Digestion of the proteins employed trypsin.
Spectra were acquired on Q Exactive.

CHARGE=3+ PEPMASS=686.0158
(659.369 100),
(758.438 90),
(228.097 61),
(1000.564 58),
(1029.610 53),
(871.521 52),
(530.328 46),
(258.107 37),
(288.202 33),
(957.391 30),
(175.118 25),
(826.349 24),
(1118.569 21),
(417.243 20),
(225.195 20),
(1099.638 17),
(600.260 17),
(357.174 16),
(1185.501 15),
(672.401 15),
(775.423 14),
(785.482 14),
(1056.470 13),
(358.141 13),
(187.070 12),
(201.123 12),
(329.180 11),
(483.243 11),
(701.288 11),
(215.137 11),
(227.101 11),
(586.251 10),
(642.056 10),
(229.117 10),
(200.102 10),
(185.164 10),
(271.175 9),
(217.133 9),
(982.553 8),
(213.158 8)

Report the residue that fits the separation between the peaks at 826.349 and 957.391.
A gap of 131.042 fits methionine (M), residue mass 131.040.

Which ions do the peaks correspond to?
175.12 y1 +R | 288.20 y2 +I | 417.24 y3 +E | 530.33 y4 +L | 659.37 y5 +E | 758.44 y6 +V | 871.52 y7 +L | 1000.56 y8 +E | 1099.64 y9 +V | 187.07 b2 +AD | 258.11 b3 +A | 357.17 b4 +V | 600.26 b6 +QD | 826.35 b8 +PE | 957.39 b9 +M | 1056.47 b10 +V | 1185.50 b11 +E | 271.18 y2-NH3 | 982.55 y8-H2O | 329.18 a4 | 185.16 internal LV-CO | 201.12 internal VE-CO | 213.16 internal LV | 227.10 internal PE | 229.12 internal VE | 358.14 internal PEM | 586.25 internal PEMVE

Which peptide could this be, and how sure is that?
- ADAVQDPEMVELVELEIR: 99%

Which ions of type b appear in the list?
b2, b3, b4, b6, b8, b9, b10 and b11.

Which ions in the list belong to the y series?
y1, y2, y3, y4, y5, y6, y7, y8 and y9.

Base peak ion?
m/z 659.369 is labelled y5, which refers to the last 5 residues (ELEIR), charge 1+.